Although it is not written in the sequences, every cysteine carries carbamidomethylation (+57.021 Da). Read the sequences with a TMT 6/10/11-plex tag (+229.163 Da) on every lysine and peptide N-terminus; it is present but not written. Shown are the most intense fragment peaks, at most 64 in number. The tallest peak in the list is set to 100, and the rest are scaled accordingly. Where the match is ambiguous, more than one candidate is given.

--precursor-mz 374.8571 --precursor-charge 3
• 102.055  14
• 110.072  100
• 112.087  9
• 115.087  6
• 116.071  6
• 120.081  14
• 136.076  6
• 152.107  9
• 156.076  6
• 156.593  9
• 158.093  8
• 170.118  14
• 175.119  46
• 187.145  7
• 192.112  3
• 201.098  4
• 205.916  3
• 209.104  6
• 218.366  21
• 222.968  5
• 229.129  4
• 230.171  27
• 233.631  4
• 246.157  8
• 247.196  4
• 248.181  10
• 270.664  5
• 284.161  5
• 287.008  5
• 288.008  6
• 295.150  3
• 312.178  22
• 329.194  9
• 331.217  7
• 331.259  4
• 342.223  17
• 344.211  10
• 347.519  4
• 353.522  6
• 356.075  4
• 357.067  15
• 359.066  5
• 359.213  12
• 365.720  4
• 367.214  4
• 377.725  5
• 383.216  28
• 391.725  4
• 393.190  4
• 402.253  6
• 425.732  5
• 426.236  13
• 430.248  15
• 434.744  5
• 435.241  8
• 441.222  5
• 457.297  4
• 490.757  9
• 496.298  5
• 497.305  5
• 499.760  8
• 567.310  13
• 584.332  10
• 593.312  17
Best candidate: TFDHM[Oxidation]AR (fairly confident)
Molecular formula: C45[13C]4H76N13[15N]O14S
Theoretical neutral mass: 1121.5491 Da
Mass error: +0.4 ppm
Share of listed intensity explained: 39%
Backbone bonds with an ion: 5 of 6
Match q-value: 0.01
Neutral mass: 1121.549 Da
Residues the ladder does not order: F2-D3
Fragment annotation: 175.119 -> y1 +R, 246.157 -> y2 +A, 393.190 -> y3 +M[Oxidation], 331.217 -> b1 +T, 593.312 -> b3 +FD, 158.093 -> y1-NH3, 229.129 -> y2-NH3, 329.194 -> y3-CH4SO, 353.522 -> p-CH4SO 3+, 110.072 -> imm. H, 112.087 -> imm. R-NH3, 120.081 -> imm. F, 230.171 -> cleaved tag

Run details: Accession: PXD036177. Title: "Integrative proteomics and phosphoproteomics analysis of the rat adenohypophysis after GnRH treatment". The sample under study is from Rattus norvegicus. Sample conditions: material: adenohypophysis; multiplexed conditions: negative control and GnRH (gonadorelin) treated. Protein digestion was performed with trypsin. The peptide ions were fragmented by HCD; the mass spectrometer was Q Exactive HF.